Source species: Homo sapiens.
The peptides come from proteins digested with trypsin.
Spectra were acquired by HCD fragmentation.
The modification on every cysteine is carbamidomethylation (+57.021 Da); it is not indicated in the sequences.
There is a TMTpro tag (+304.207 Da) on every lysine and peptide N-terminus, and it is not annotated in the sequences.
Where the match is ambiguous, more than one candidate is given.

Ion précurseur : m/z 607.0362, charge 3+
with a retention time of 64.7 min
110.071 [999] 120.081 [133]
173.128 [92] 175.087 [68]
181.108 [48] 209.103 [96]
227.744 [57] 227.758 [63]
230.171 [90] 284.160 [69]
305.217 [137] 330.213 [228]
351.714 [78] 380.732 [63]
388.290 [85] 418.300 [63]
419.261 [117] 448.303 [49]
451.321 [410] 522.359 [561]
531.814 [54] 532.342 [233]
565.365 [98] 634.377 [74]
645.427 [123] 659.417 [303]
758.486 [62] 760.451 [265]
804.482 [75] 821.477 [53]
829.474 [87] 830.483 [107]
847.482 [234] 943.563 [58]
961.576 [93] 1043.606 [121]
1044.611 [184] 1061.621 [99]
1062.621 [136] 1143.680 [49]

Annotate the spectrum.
{"Imm-H": 110.071, "int HA-CO": 181.108, "int HA": 209.103, "intact tag": 305.217, "y3++": 330.213, "b1": 419.261, "y1": 451.321, "y2": 522.359, "b2": 532.342, "b3": 645.427, "y3": 659.417, "y4": 758.486, "b4": 760.451, "b5-H2O": 829.474, "b5": 847.482, "b7-H2O": 1043.606, "b7": 1061.621}

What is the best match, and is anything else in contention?
- NLLDSLTVHAK: 99%

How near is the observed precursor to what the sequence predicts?
The error is +0.4 ppm relative to the theoretical m/z of 607.0360.

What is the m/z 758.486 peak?
The m/z 758.486 peak is y4, meaning the last 4 residues (VHAK), charge 1+.

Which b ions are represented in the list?
b1, b2, b3, b4, b5 and b7.

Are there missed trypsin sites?
Zero.